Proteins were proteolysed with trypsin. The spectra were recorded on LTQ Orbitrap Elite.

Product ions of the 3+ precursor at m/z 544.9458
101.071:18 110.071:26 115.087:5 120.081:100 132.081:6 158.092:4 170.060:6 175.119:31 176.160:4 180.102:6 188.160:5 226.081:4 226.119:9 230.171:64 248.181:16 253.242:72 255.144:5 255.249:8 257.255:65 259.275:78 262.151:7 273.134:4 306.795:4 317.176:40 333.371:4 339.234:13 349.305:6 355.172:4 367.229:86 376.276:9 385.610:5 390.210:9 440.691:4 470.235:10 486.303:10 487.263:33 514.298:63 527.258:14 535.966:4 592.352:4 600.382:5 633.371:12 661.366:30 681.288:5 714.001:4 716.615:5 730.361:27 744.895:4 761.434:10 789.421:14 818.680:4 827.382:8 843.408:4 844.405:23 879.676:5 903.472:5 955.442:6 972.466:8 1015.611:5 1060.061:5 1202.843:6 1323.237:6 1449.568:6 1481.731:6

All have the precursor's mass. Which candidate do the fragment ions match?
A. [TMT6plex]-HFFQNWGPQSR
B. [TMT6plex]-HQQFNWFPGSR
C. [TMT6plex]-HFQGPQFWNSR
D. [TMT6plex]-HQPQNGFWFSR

Answer: A
For the b and y ions, the match counts are 12 for A, 3 for B, 5 for C and 4 for D.

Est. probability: 0.99
Peak annotations: 120.081 [immonium F], 367.229 [b1], 230.171 [tag ion], 514.298 [b2], 487.263 [y4], 175.119 [y1], 661.366 [b3], 730.361 [y6], 110.071 [immonium H], 844.405 [y7], 101.071 [immonium Q], 789.421 [b4], 527.258 [y5-NH3], 339.234 [a1], 633.371 [a3], 486.303 [a2], 470.235 [y4-NH3], 761.434 [a4], 226.119 [internal PQ], 390.210 [y3], 972.466 [y8], 827.382 [y7-NH3], 262.151 [y2], 955.442 [y8-NH3], 903.472 [b5], 158.092 [y1-NH3]